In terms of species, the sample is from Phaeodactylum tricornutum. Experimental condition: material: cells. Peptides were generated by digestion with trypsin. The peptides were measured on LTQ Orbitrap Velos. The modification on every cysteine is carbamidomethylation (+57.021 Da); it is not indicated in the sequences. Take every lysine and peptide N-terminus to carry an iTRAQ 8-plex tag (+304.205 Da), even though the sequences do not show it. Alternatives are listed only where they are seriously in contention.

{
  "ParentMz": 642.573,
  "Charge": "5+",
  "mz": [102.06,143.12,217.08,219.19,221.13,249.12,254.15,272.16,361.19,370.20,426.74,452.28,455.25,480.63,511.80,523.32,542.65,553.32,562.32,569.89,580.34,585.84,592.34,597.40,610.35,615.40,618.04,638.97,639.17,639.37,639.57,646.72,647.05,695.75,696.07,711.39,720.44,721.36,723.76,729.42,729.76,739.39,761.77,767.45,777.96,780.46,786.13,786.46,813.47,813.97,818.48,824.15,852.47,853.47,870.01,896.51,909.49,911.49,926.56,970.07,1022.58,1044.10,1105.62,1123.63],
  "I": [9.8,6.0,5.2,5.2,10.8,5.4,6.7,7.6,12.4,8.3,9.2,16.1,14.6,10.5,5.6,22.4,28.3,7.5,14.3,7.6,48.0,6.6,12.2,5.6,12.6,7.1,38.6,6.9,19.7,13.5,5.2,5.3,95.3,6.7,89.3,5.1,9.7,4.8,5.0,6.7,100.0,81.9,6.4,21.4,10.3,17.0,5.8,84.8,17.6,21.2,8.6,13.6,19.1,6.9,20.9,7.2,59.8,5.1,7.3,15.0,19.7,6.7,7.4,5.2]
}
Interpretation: FASELGLTFSILADEGDKVRK
Confidence in the match: confident, 99%
Close rivals: none found
Elemental formula: C124[13C]21H238N35[15N]3O42
Monoisotopic mass: 3207.8271 Da
Share of listed intensity explained: 83%
Bond coverage: 15 of 20
From protein: thioredoxin-dependent peroxiredoxin (PTTT1_LOCUS19093, A0A8J9S3Y2)
Protein's organism: Phaeodactylum tricornutum
Observed mass: 3207.829 Da
Stretches of unproven order: E15-D17, K18-K21
Explained peaks: y14 3+ 729.76 | y12 3+ 647.05 | y13 3+ 696.07 | y16 3+ 786.46 | b4 739.39 | b6 909.49 | y10 3+ 580.34 | y11 3+ 618.04 | y9 3+ 542.65 | b2 523.32 | y15 3+ 767.45 | y9 2+ isotope 813.97 | y10 2+ 870.01 | prec-H2O 5+ isotope 639.17 | b7 1022.58 | b5 852.47 | y9 2+ 813.47 | b1 452.28 | y12 2+ 970.07 | y17 3+ 824.15 | prec-H2O 5+ 2nd isotope 639.37 | b3 610.35 | b3-H2O 592.34 | int TF-CO 221.13 | y7 3+ 480.63 | y8 2+ 777.96 | imm. E 102.06 | y7 2+ 720.44 | y4 2+ 569.89 | int GLT 272.16 | b8-H2O 1105.62 | y11 2+ 926.56 | prec-H2O 5+ 638.97 | int GLT-H2O 254.15 | int TF 249.12 | int SE 217.08 | b8 1123.63 | a4 711.39